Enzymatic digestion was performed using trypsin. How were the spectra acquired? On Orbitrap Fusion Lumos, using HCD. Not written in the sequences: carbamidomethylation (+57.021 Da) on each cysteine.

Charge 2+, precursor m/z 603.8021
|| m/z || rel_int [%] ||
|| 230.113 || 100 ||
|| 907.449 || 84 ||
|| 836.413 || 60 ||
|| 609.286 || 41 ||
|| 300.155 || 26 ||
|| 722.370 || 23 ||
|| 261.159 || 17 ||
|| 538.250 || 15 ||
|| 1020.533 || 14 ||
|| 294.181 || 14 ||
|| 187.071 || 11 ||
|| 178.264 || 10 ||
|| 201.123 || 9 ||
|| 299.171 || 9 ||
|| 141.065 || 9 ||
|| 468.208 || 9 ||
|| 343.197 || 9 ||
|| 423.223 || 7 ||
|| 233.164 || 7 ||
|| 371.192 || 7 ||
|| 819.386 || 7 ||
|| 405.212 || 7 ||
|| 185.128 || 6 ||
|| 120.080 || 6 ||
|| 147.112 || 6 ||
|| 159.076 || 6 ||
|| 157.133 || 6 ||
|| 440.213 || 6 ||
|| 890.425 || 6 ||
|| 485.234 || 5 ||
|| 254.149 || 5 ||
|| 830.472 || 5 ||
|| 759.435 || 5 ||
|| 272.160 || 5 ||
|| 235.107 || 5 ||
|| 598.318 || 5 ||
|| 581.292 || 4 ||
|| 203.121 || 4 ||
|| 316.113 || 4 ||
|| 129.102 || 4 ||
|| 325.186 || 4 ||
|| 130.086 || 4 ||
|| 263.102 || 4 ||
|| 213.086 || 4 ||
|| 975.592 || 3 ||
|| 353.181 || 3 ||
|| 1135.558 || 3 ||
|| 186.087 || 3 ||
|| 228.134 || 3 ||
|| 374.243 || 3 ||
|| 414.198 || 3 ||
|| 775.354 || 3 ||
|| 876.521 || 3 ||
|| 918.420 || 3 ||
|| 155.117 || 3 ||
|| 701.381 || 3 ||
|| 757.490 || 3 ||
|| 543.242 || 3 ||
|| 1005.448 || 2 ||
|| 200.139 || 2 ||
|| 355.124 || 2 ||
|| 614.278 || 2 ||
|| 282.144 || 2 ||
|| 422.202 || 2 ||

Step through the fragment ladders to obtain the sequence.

The neutral mass calculated from the precursor m/z 603.8021 and charge 2+ is 1205.590 Da.

y series, read from the C-terminus, starting from water plus a proton (19.018):
y1 147.112: +128.094 = K
y2 294.181: +147.069 = F
y3 423.223: +129.042 = E
y4 538.250: +115.027 = D
y5 609.286: +71.036 = A
y6 722.370: +113.084 = L/I
y7 836.413: +114.043 = N
y8 907.449: +71.036 = A
y9 1020.533: +113.084 = L/I
y10 1135.558: +115.025 = D
From the final y ion to the whole peptide (MH+): 71.04 = A

b series, reading in from the N-terminus, initial value a proton (1.007):
b(n) 187.071: +186.064 = a gap that fits W, or A + D, or E + G (order open)
b(n) 300.155: +113.084 = L/I
b(n) 371.192: +71.037 = A
b(n) 485.234: +114.042 = N
b(n) 598.318: +113.084 = L/I

The match is the peptide ADIANLADEFK. Its calculated mass is 1205.593 Da. The steps do not tell L from I, so the letters chosen there are not shown by the ladders.

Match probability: 99%
Peak annotations: imm(F) at 120.080; y1-H2O+ at 129.102; y1-NH3+ at 130.086; y1+ at 147.112; int IA-CO at 157.133; a2+ at 159.076; int IA at 185.128; int AN at 186.087; b2+ at 187.071; int NL-CO at 200.139; int NL at 228.134; a3+ at 272.160; b3-H2O+ at 282.144; y2+ at 294.181; int IAN at 299.171; b3+ at 300.155; int ADE at 316.113; a4+ at 343.197; b4-H2O+ at 353.181; b4+ at 371.192; y3-H2O+ at 405.212; int DIAN at 414.198; y3+ at 423.223; b5-NH3+ at 468.208; b5+ at 485.234; y4+ at 538.250; b6-NH3+ at 581.292; b6+ at 598.318; y5+ at 609.286; y6+ at 722.370; y7-NH3+ at 819.386; y7+ at 836.413; y8-NH3+ at 890.425; y8+ at 907.449; y9+ at 1020.533; y10+ at 1135.558